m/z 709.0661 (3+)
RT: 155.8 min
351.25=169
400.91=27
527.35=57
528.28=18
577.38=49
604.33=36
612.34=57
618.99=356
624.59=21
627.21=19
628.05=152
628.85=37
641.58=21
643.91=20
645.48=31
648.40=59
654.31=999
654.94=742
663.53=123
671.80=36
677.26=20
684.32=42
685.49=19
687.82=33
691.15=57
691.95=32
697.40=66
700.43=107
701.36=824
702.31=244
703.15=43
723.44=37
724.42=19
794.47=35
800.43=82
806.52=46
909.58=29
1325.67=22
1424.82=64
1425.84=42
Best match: [TMT6plex]-LIAPVADDETAVPNNK[TMT6plex], 99%
Precursor mass error: -3.2 ppm
Matched intensity: 70%
Backbone bonds with an ion: 9 of 15
Protein match: L-lactate dehydrogenase B chain (Ldhb, P42123)
Residues: 8-23
Species: Rattus norvegicus
Measured neutral mass: 2124.176 Da
Order taken from the database: L1-A3, P4-V5, D8-E9, N14-K16
Marked peaks: 604.33 y3 | 701.36 y4 | 351.25 y4²⁺ | 800.43 y5 | 400.91 y5²⁺ | 527.35 b3 | 723.44 b5 | 794.47 b6 | 909.58 b7 | 577.38 b9²⁺ | 628.05 b10²⁺ | 1325.67 b11 | 663.53 b11²⁺ | 1424.82 b12 | 684.32 y4-NH3 | 618.99 b10-H2O²⁺ | 654.31 b11-H2O²⁺ | 528.28 b3+i | 685.49 y4-NH3+i | 702.31 y4+i | 724.42 b5+i | 1425.84 b12+i

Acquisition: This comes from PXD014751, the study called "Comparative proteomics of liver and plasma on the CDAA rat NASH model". The sample was obtained from Rattus norvegicus. Protease used: trypsin. Spectra from Orbitrap Fusion Lumos, fragmentation method CID. Fragment m/z values are accurate only to about 0.5.